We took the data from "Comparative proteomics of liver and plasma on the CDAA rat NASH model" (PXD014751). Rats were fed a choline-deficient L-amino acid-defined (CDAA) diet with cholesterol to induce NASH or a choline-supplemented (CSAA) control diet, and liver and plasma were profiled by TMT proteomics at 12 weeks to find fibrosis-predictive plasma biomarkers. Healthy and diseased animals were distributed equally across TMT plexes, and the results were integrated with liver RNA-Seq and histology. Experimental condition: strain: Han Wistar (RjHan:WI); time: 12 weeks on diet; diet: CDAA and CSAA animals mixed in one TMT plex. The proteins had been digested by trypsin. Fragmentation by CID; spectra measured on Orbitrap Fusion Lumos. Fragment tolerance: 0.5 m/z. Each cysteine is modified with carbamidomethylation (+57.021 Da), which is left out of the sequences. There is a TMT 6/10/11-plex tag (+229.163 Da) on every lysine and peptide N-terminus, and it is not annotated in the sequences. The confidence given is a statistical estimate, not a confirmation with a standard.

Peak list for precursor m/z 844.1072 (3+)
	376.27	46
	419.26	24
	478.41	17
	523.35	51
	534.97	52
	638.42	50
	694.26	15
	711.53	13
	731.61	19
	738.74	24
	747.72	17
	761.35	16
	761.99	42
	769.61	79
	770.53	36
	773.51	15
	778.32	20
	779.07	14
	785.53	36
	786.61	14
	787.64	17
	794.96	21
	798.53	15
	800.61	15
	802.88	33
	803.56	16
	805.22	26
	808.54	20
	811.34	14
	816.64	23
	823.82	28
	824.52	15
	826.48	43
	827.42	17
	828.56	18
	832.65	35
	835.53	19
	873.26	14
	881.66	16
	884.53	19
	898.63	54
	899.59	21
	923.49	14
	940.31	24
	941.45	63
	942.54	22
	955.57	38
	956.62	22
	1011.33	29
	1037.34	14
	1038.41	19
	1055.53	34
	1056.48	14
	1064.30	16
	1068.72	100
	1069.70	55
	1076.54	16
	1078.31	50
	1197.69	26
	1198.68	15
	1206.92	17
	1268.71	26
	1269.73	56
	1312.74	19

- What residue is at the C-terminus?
  Lysine (K).

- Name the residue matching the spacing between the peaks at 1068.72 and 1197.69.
  The interval measures 128.97 and matches glutamate (E), residue mass 129.04.

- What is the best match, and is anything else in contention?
  LLTDILGIEDYNGDMDFK
Estimated probability: 99%

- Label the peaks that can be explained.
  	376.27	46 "y(1)"
	419.26	24 "n/a"
	478.41	17 "n/a"
	523.35	51 "y(2)"
	534.97	52 "n/a"
	638.42	50 "y(3)"
	694.26	15 "n/a"
	711.53	13 "n/a"
	731.61	19 "n/a"
	738.74	24 "b(11)++"
	747.72	17 "n/a"
	761.35	16 "n/a"
	761.99	42 "n/a"
	769.61	79 "y(4)"
	770.53	36 "y(4) iso1"
	773.51	15 "n/a"
	778.32	20 "n/a"
	779.07	14 "n/a"
	785.53	36 "b(5)"
	786.61	14 "b(5) iso1"
	787.64	17 "n/a"
	794.96	21 "n/a"
	798.53	15 "n/a"
	800.61	15 "n/a"
	802.88	33 "n/a"
	803.56	16 "n/a"
	805.22	26 "n/a"
	808.54	20 "n/a"
	811.34	14 "n/a"
	816.64	23 "n/a"
	823.82	28 "n/a"
	824.52	15 "n/a"
	826.48	43 "n/a"
	827.42	17 "n/a"
	828.56	18 "n/a"
	832.65	35 "n/a"
	835.53	19 "n/a"
	873.26	14 "n/a"
	881.66	16 "b(14)++"
	884.53	19 "y(5)"
	898.63	54 "b(6)"
	899.59	21 "b(6) iso1"
	923.49	14 "y(6)-H2O"
	940.31	24 "n/a"
	941.45	63 "y(6)"
	942.54	22 "y(6) iso1"
	955.57	38 "b(7)"
	956.62	22 "b(7) iso1"
	1011.33	29 "n/a"
	1037.34	14 "n/a"
	1038.41	19 "y(16)++ or y(7)-NH3"
	1055.53	34 "y(7)"
	1056.48	14 "y(7) iso1"
	1064.30	16 "n/a"
	1068.72	100 "b(8)"
	1069.70	55 "b(8) iso1"
	1076.54	16 "n/a"
	1078.31	50 "b(17)++"
	1197.69	26 "b(9)"
	1198.68	15 "b(9) iso1"
	1206.92	17 "n/a"
	1268.71	26 "n/a"
	1269.73	56 "n/a"
	1312.74	19 "b(10)"

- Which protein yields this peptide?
  Polyribonucleotide nucleotidyltransferase 1, mitochondrial (Pnpt1, G3V6G7), residues 529 to 546.

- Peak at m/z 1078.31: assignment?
  mz=1078.31; ion=b(17)++; description=the first 17 residues (LLTDILGIEDYNGDMDF), charge 2+

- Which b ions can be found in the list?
  b5, b6, b7, b8, b9, b10, b11, b14 and b17.